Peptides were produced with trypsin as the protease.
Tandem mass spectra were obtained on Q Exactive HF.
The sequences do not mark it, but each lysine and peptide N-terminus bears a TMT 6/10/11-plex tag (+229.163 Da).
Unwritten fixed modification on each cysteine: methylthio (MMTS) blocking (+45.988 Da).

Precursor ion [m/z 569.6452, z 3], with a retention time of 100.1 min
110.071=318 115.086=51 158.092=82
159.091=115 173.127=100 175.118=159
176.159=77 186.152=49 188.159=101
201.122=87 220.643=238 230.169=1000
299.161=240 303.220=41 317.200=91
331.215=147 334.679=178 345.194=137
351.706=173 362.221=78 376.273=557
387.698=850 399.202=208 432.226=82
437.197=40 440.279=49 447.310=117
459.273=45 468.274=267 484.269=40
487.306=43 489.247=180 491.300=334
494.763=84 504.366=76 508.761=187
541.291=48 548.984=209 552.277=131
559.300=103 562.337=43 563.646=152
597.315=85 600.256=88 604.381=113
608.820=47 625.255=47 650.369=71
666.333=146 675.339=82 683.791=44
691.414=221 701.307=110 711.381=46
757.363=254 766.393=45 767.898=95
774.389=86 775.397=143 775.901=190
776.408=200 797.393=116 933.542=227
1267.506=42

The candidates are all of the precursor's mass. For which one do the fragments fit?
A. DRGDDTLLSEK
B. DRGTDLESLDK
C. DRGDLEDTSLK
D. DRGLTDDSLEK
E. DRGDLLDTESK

The answer is B, DRGTDLESLDK. Totals of matched b and y ions: 3 for A, 12 for B, 3 for C, 3 for D and 3 for E.

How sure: 0.99
Fragment matches: intact tag at 230.169 | b5^2 at 387.698 | y1 at 376.273 | y2 at 491.300 | b5-NH3 at 757.363 | y6 at 933.542 | y4 at 691.414 | b7^2 at 508.761 | p-H2O^3 at 563.646 | b10^2 at 666.333 | b1 at 345.194 | b8^2 at 552.277 | y3 at 604.381 | a1 at 317.200 | b5 at 774.389 | b3-NH3 at 541.291 | b9^2 at 608.820 | b2-NH3 at 484.269